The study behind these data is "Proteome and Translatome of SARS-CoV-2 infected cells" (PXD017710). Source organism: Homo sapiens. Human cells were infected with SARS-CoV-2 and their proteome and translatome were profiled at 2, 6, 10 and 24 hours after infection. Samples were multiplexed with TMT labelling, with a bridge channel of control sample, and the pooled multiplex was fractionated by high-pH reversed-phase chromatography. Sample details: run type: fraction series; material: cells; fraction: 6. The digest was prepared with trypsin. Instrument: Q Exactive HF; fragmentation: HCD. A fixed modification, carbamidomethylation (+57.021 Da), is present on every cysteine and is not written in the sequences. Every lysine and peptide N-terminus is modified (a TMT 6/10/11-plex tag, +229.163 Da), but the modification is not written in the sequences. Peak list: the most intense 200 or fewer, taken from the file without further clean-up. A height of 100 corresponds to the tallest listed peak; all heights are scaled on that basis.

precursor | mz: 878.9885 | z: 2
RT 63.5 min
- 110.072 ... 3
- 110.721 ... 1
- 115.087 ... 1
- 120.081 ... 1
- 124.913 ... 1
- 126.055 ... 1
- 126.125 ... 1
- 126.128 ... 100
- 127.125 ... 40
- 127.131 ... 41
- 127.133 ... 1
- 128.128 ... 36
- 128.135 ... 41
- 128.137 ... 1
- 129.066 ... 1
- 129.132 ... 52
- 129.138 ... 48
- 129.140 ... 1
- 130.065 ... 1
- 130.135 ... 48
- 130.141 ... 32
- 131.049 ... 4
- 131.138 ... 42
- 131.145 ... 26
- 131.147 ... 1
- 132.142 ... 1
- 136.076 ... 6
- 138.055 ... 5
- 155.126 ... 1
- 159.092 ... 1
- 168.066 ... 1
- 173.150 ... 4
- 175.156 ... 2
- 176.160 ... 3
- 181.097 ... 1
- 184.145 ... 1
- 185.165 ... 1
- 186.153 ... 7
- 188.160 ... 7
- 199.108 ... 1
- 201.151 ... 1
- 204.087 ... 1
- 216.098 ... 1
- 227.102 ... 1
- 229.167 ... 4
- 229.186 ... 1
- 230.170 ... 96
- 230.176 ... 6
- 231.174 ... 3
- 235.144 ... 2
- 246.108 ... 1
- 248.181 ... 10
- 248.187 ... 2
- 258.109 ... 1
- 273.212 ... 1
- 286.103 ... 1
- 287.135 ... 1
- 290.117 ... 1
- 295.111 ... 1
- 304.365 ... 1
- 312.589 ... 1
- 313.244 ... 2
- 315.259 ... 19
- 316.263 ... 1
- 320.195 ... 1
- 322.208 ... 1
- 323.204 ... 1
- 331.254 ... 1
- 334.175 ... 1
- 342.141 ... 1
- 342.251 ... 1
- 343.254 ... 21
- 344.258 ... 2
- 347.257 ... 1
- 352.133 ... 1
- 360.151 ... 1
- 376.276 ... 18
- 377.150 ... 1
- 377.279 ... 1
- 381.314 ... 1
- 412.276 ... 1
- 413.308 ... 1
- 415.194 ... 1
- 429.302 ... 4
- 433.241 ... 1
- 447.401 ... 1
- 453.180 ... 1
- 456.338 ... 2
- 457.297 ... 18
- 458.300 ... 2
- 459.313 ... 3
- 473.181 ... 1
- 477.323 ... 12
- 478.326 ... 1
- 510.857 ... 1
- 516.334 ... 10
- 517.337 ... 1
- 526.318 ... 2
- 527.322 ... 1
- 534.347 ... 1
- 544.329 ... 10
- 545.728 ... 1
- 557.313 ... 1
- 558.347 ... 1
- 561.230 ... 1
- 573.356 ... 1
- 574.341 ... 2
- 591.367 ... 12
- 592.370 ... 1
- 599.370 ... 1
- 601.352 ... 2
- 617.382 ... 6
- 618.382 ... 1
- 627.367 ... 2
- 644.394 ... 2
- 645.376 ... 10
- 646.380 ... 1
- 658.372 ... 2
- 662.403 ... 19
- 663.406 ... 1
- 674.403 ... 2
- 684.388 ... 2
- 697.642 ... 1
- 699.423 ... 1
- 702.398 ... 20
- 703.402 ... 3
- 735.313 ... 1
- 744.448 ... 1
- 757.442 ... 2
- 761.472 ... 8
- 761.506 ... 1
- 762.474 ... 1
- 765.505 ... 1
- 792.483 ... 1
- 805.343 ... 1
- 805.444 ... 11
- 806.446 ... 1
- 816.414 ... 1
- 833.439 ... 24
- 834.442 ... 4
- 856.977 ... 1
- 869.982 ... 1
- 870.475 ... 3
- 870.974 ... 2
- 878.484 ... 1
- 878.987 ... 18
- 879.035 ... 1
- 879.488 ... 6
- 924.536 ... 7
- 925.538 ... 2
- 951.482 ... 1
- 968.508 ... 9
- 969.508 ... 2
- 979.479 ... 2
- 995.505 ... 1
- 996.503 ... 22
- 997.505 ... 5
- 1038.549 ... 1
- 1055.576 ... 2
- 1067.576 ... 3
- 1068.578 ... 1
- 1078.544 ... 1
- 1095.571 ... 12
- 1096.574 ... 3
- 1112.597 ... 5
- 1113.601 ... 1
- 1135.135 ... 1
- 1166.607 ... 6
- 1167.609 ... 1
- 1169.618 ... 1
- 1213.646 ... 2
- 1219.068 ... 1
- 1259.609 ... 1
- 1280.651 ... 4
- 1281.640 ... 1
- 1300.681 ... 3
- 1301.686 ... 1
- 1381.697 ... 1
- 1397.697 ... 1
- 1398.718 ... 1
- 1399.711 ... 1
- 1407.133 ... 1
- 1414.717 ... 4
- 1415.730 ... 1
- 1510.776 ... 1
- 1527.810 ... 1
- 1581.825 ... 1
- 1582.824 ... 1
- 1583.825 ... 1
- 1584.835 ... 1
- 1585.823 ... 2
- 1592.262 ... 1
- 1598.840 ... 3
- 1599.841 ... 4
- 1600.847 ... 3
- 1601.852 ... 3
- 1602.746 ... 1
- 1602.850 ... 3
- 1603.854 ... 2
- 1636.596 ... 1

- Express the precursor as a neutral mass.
  1755.962 Da. Working: subtract the proton mass 1.00728 from the m/z, then multiply by 2.

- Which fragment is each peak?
  reporter ion 126.13 | whole tag 230.17 | reporter ion 129.13 | reporter ion 129.14 | reporter ion 130.14 | reporter ion 131.14 | reporter ion 128.14 | reporter ion 127.13 | reporter ion 127.13 | reporter ion 128.13 | reporter ion 130.14 | reporter ion 131.15 | b6 833.44 | b7 996.50 | b1 343.25 | b5 702.40 | y4 662.40 | a1 315.26 | p²⁺ 878.99 | y1 376.28 | b2 457.30 | y2 477.32 | y3 591.37 | b8 1095.57 | a6 805.44 | b3 544.33 | a3 516.33 | b4 645.38 | a7 968.51 | y5 761.47 | y6 924.54 | imm Y 136.08 | a4 617.38 | b9 1166.61 | p²⁺ isotope 879.49 | y8 1112.60 | b7 isotope 997.51 | b6 isotope 834.44 | y11 1414.72 | b10 1280.65 | a2 429.30 | b8 isotope 1096.57 | a8 1067.58 | y10 1300.68 | whole tag isotope 231.17 | b5 isotope 703.40 | y2-H2O 459.31 | p-NH3²⁺ 870.48 | y9 1213.65 | b4-H2O 627.37 | b5-H2O 684.39 | b3-H2O 526.32 | y3-NH3 574.34 | y7 1055.58 | b2 isotope 458.30 | b1 isotope 344.26 | y4-H2O 644.39 | b7-NH3 979.48 | a7 isotope 969.51 | p-NH3²⁺ isotope 870.97 | a5 674.40 | y6 isotope 925.54 | a1 isotope 316.26 | p-H2O²⁺ 869.98 | a6 isotope 806.45 | b4 isotope 646.38 | y1 isotope 377.28 | a8 isotope 1068.58 | y8 isotope 1113.60 | y4 isotope 663.41 | b11 1381.70 | y5 isotope 762.47 | y2 isotope 478.33 | b9 isotope 1167.61 | a4 isotope 618.38 | internal-NSTG 360.15 | internal-GMY 352.13 | y10 isotope 1301.69 | y3-H2O 573.36 | internal-STG 246.11 | reporter ion 126.13 | a3 isotope 517.34 | reporter ion 131.15 | internal-ANT 287.14 | y11-NH3 1397.70 | reporter ion 129.14 | internal-NT 216.10 | y5-NH3 744.45 | b8-NH3 1078.54 | y3 isotope 592.37 | y11 isotope 1415.73 | internal-TGM 290.12 | b6-NH3 816.41 | internal-MY 295.11 | reporter ion isotope 132.14 | reporter ion 127.13 | y7-NH3 1038.55 | internal-YVA 334.18 | b3-H2O isotope 527.32 | reporter ion 128.14 | internal-STGM 377.15 | internal-TGMY 453.18

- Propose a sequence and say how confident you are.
  LNSTGMYVANTK (99%)

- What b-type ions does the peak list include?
  b1, b2, b3, b4, b5, b6, b7, b8, b9, b10 and b11.

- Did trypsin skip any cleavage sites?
  Count: 0.

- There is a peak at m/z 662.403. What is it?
  m/z: 662.403 | Ion: y4 | Description: the last 4 residues (ANTK), charge 1+

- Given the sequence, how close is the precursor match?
  Theoretical m/z = 878.9870, thus error = +1.7 ppm.